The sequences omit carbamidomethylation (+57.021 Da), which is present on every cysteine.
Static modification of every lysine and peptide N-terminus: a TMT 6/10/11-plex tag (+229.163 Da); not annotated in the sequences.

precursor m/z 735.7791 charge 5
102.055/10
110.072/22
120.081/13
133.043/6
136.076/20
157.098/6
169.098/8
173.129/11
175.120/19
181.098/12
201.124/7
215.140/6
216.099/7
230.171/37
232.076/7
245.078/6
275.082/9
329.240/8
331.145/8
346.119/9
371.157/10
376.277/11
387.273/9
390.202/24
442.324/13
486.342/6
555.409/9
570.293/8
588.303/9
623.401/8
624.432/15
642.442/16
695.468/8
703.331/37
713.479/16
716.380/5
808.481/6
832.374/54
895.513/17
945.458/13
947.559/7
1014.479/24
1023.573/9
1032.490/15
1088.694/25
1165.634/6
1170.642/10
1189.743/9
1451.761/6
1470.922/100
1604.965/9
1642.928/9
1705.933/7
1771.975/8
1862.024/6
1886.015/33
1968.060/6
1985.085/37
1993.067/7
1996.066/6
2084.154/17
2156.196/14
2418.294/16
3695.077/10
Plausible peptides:
  CPTDELSLTNCAVVNEKDFQSGQHVIVR (confident)
Modifications: only the fixed ones; Molecular formula: C151[13C]8H258N42[15N]2O51S2; Monoisotopic mass: 3673.8598 Da; Precursor mass error: -0.2 ppm; Intensity explained: 59%; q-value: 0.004; Stretches of unproven order: P2-T3, L8-A12, K17-D18, G22-Q23, I26-V27
Peak assignments:
175.120 y1
387.273 y3
486.342 y4
623.401 y5
808.481 y7
895.513 y8
1023.573 y9
1170.642 y10
1642.928 y12
1771.975 y13
1886.015 y14
1985.085 y15
2084.154 y16
390.202 b1
588.303 b3
703.331 b4
832.374 b5
945.458 b6
1032.490 b7
1968.060 y15-NH3
570.293 b3-H2O
1014.479 b7-H2O
173.129 int(LS-CO)
201.124 int(LS)
215.140 int(LT)
216.099 int(TN)
232.076 int(CA)
245.078 int(DE)
275.082 int(NC)
331.145 int(CAV)
346.119 int(NCA)
716.380 int(NEKD)
102.055 Imm-E
110.072 Imm-H
120.081 Imm-F
133.043 Imm-C(cam)
230.171 tag ion

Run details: The sample was taken from Homo sapiens. The peptides result from digestion with trypsin. The peptides were measured on Q Exactive HF-X. Processing: isotope clusters collapsed and converted to charge 1; other peaks left as measured.